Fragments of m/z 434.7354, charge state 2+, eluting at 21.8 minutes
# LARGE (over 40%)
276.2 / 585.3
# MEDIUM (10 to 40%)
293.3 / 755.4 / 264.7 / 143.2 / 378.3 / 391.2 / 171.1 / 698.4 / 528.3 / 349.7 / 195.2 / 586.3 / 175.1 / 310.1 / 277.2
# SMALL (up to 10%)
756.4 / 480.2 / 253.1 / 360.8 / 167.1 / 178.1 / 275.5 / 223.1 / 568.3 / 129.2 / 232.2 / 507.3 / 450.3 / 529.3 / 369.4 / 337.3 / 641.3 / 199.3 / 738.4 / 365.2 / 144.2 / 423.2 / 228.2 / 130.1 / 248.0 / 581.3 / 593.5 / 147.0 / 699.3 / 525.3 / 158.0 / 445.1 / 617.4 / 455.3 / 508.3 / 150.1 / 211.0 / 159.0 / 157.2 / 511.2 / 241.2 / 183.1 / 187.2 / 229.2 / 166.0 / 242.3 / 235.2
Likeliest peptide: LGLGHDTR - 99%
Molecular formula: C36H61N13O12; Share of listed intensity explained: 74%; Cleavages seen: 7 of 7; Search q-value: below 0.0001; From protein: Leucine--tRNA ligase (leuS, A0R7H5); Observed mass: 867.456 Da
Peak labels:
a2+	143.2
y1-NH3+	158.0
b2+	171.1
y1+	175.1
y4++	264.7
y2+	276.2
y5++	293.3
y6++	349.7
y7++	378.3
y3+	391.2
a5+	450.3
y4+	528.3
y4+ iso1	529.3
y5-NH3+	568.3
y5+	585.3
y5+ iso1	586.3
b6+	593.5
y6+	698.4
y6+ iso1	699.3
y7-NH3+	738.4
y7+	755.4
y7+ iso1	756.4

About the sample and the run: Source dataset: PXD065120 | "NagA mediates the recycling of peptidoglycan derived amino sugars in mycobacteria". This one is from Mycolicibacterium smegmatis. Sample conditions: material: whole cells; medium: Middlebrook 7H9; time: mid-exponential phase (OD600 0.8); genotype: wild type. Peptides were produced with trypsin as the protease. For these measurements the instrument was Orbitrap Fusion. The fragment scans are low resolution (about ±0.5 m/z).